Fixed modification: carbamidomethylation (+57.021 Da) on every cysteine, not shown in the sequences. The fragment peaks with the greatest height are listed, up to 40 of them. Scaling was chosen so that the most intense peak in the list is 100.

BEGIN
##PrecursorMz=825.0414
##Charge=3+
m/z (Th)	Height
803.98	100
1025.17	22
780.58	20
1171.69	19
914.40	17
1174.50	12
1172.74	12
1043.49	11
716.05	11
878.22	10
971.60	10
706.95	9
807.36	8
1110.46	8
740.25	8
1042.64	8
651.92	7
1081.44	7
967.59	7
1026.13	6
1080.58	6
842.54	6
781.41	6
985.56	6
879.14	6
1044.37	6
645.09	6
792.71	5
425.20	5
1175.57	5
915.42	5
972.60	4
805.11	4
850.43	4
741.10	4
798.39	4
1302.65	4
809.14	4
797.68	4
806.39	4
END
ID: IRTAETGLEAEKMEGGMEDMM[Oxidation]K, probability 50%; IRTAETGLEAEKMEGGMEDM[Oxidation]MK, probability 40%
Observed mass: 2472.102 Da
Peaks accounted for (best match): {"b19^2": 1025.17, "b14^2": 780.58, "b11": 1171.69, "y8": 914.40, "y10": 1174.50, "b11 iso1": 1172.74, "y9": 1043.49, "b13^2": 716.05, "b9": 971.60, "b13-H2O^2": 706.95, "y14-H2O^2": 807.36, "b10": 1042.64, "y11^2": 651.92, "b18^2": 967.59, "b8": 842.54, "y9 iso1": 1044.37, "y3": 425.20, "y10 iso1": 1175.57, "y8 iso1": 915.42, "b9 iso1": 972.60, "y11": 1302.65, "b15^2": 809.14}

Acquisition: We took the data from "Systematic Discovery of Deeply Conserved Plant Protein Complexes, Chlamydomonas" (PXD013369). Sample from Chlamydomonas reinhardtii. Conditions of this sample: run type: fraction series; strain: UTEX 2337 (cell wall-less); material: whole cells; extract: nuclear extract (CelLytic PN kit); method: size exclusion fractionation (BioSep-SEC-s4000), Orbitrap Fusion; fraction: 27. The proteins were cleaved with trypsin. Fragments were measured at unit resolution, so match them within 0.5 m/z.